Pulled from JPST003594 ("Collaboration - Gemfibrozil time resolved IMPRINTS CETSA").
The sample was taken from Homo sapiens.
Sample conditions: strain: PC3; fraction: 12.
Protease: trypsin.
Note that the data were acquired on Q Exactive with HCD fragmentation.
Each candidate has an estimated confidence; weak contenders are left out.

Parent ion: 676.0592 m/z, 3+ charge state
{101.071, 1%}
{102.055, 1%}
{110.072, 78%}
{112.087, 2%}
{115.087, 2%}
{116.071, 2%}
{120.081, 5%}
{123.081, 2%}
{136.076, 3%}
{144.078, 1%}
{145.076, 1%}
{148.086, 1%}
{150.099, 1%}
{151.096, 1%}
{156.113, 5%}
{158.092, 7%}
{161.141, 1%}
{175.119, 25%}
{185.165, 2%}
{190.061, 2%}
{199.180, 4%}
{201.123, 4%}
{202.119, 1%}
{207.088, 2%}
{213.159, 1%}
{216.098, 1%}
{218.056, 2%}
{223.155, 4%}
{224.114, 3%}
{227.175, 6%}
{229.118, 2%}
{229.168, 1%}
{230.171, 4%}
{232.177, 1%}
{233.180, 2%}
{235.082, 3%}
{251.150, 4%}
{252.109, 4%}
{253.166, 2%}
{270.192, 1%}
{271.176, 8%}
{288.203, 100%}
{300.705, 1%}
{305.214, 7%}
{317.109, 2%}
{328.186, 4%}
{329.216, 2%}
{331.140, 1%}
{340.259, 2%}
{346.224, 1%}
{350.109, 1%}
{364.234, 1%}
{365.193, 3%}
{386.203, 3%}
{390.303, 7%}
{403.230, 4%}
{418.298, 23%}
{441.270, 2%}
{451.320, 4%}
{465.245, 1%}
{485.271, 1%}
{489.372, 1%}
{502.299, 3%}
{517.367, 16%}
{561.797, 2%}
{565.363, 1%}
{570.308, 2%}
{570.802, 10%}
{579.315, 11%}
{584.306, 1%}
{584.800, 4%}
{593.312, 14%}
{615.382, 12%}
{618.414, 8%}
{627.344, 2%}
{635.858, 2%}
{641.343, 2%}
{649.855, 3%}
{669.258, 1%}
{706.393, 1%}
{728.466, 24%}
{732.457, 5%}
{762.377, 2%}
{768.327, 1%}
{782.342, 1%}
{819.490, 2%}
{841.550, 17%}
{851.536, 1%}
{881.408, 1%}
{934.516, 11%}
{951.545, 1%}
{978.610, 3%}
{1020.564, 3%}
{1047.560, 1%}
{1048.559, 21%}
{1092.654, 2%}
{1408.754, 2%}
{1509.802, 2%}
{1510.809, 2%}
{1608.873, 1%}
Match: (tmtpro)-IVTGGSDNHLILVDLR (almost certain, 99%)
Calculated monoisotopic mass: 2025.1543 Da; Precursor error: +0.7 ppm; Explained intensity: 82%; Protein: Serine hydroxymethyltransferase, cytosolic (SHMT1, P34896); Position in protein: 349-364; Stretches of unproven order: none
Annotation:
* 110.072 = H immonium
* 112.087 = R-NH3 immonium
* 158.092 = y1-NH3
* 175.119 = y1
* 185.165 = LV-CO internal
* 199.180 = LI-CO internal
* 201.123 = VT internal
* 202.119 = y3++
* 213.159 = LV internal
* 216.098 = TGG internal
* 223.155 = HL-CO internal
* 224.114 = NH-CO internal
* 227.175 = LI internal
* 229.118 = DL internal
* 251.150 = HL internal
* 252.109 = NH internal
* 270.192 = y2-H2O
* 271.176 = y2-NH3
* 288.203 = y2
* 305.214 = tag ion
* 317.109 = SDN internal
* 328.186 = LVD internal
* 340.259 = LIL internal
* 364.234 = HLI internal
* 365.193 = NHL internal
* 386.203 = y3-NH3
* 390.303 = a1
* 403.230 = y3
* 418.298 = b1
* 441.270 = ILVD internal
* 485.271 = y4-NH3
* 489.372 = a2
* 502.299 = y4
* 517.367 = b2
* 584.306 = b9-H2O++
* 584.800 = b9-NH3++
* 593.312 = b9++
* 615.382 = y5
* 618.414 = b3
* 641.343 = b10-NH3++
* 649.855 = b10++
* 706.393 = b11++
* 728.466 = y6
* 732.457 = b5
* 819.490 = b6
* 841.550 = y7
* 934.516 = b7
* 978.610 = y8
* 1020.564 = a8
* 1048.559 = b8
* 1092.654 = y9
* 1408.754 = y13
* 1509.802 = y14
* 1510.809 = y14 isotope
* 1608.873 = y15